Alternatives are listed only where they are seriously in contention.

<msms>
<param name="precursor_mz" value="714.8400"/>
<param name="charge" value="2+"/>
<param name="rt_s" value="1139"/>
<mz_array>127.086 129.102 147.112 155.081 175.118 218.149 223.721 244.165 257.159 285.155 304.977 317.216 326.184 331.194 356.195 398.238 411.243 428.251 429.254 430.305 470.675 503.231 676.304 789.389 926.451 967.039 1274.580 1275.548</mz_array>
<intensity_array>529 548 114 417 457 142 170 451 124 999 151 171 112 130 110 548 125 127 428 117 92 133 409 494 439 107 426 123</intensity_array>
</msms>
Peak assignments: 175.118 (y1 +R), 676.304 (y6), 789.389 (y7 +L), 926.451 (y8 +H), 155.081 (b2 +GP), 503.231 (b5 +PNH), 127.086 (a2)
Interpretation: GPPNHHLGPMSER
Confidence: fairly high, 90%
Modified residues: none
Chemical formula: C60H93N21O18S
Mass error: -5.2 ppm
Backbone bonds with an ion: 5 of 12
Source protein: pre-mRNA 3' end processing protein WDR33 (Wdr33, Q8K4P0)
Species: Mus musculus
Precursor neutral mass: 1427.665 Da
Residues the ladder does not order: G1-P2, P3-H5, G8-E12

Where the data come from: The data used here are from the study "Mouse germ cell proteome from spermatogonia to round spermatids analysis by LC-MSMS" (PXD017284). The biological material was derived from Mus musculus. Protease: trypsin. Spectra from Q Exactive HF, fragmentation method HCD.